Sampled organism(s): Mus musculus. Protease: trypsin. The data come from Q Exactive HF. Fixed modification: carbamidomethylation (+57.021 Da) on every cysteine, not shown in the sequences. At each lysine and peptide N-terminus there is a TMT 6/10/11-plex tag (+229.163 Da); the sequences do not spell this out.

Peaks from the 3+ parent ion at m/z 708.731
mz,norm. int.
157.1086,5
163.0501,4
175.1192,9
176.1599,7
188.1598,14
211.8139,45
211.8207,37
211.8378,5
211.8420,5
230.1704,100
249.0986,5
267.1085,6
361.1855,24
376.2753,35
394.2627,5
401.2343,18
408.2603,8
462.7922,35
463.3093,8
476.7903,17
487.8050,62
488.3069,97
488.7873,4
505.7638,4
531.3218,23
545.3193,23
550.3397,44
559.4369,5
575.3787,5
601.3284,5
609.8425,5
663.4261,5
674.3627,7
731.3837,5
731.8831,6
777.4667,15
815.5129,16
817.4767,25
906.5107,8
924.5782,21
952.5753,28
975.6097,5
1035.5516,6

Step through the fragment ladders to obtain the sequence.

Since the precursor at m/z 708.731 has charge 3+, its neutral mass is 2123.171 Da.

y series, C-terminal residue first, counted from water plus a proton (19.018):
y1 376.2753: +357.2575 = K(+229.16)
y2 463.3093: +87.0340 = S
y3 550.3397: +87.0304 = S
y4 663.4261: +113.0864 = L/I
y5 777.4667: +114.0406 = N
y6 906.5107: +129.0440 = E
y7 1035.5516: +129.0409 = E
What remains between the final y ion and the whole peptide (MH+)? 1088.63 = a gap (residues unknown)

The b-ion series, read from the N-terminus, with a start of 1.007 (one proton):
b? 815.5129: +814.5056 = a gap (residues unknown)
b? 952.5753: +137.0624 = H

Joining the ladders at b 952.5753 and y 1035.5516: 137.06 = H

That gives [gap 814.5056]HHEENLSSK; these steps do not settle the rest. L stands for leucine or isoleucine, which have the same mass.

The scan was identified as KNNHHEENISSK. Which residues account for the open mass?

814.5056: (tmt)-K(tmt)NN, 814.507 by calculation
Whole peptide: calculated 2123.169 Da, measured 2123.171.

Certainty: 99%
Assignments:
mz,ion
376.2753,y_1
463.3093,y_2
550.3397,y_3
663.4261,y_4
777.4667,y_5
906.5107,y_6
1035.5516,y_7
815.5129,b_3
408.2603,b_3++
952.5753,b_4
476.7903,b_4++
545.3193,b_5++
609.8425,b_6++
674.3627,b_7++
731.3837,b_8++
601.3284,b_6-NH3++
559.4369,a_1
924.5782,a_4
230.1704,whole tag
731.8831,b_8++ M+1